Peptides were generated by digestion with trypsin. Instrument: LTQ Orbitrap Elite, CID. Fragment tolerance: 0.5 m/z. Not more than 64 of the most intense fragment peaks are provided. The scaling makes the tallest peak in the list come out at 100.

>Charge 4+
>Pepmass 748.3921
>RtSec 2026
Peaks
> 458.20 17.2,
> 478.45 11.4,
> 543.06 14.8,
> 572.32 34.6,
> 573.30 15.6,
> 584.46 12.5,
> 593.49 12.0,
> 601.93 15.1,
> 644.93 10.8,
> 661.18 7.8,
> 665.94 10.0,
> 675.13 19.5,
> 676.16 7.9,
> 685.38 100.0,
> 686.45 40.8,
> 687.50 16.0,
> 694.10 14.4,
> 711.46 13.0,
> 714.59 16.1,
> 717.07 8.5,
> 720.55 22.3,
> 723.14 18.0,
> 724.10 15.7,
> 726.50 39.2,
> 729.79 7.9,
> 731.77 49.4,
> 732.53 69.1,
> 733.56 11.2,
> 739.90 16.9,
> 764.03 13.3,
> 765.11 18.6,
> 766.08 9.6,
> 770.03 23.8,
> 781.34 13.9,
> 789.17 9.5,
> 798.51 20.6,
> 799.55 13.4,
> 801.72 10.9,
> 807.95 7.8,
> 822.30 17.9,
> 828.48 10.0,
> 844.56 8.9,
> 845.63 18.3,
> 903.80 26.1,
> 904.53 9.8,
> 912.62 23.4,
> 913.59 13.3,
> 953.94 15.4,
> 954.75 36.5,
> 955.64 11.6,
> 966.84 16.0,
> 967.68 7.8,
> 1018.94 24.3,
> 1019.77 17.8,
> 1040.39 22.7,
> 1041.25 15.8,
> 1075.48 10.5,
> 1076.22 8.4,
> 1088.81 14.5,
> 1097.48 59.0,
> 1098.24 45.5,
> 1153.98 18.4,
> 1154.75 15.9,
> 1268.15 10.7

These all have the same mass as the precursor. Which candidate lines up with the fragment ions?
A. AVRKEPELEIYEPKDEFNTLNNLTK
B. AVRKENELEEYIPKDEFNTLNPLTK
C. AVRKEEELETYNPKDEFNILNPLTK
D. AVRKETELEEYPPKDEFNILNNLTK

C.

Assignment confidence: 99%
Identified fragments:
ion	m/z
y4	458.20
y5	572.32
y6	685.38
y7	798.51
y8	912.62
y13^2+	765.11
y15^2+	903.80
y16^2+	953.94
b8^2+	478.45
b10^2+	593.49
b14^2+	844.56
b18^2+	1097.48
b12^2+ or b18^3+	731.77
y5 13C	573.30
y6 13C	686.45
y7 13C	799.55
y8 13C	913.59